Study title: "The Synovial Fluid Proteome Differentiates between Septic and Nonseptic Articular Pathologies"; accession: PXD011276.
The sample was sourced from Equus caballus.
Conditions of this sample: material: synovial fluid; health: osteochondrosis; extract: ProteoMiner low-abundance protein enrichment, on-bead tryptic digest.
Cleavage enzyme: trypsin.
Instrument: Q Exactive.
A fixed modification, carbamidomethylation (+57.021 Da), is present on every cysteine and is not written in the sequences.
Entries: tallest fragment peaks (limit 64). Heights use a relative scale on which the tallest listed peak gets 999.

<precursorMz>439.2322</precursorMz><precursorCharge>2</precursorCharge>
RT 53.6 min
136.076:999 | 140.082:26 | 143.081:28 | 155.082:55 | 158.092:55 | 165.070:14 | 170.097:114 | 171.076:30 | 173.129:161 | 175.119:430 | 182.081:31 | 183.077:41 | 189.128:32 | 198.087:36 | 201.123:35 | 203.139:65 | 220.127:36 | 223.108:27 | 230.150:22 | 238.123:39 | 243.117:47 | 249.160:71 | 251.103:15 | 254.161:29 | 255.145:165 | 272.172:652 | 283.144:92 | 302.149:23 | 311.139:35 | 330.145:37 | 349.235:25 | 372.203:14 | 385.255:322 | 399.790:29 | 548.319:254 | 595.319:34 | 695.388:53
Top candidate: [Gln->pyro-Glu]-QAFYIPR (0.99)
Chemical formula: C43H60N10O10 | Monoisotopic mass: 876.4494 Da | Precursor error: +0.5 ppm | Backbone bonds with an ion: 5 of 6 | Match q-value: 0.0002 | Protein: Osteomodulin (OMD, F6ZRQ3) | Protein's organism: Equus caballus | Stretches of unproven order: Q1-A2
Ions assigned: {"imm Y": 136.08, "a2": 155.08, "y1-NH3": 158.09, "y1": 175.12, "b2": 183.08, "y2-H2O": 254.16, "y2-NH3": 255.15, "y2": 272.17, "FY-CO internal": 283.14, "a3": 302.15, "FY internal": 311.14, "b3": 330.15, "y3": 385.26, "y4": 548.32, "y5": 695.39}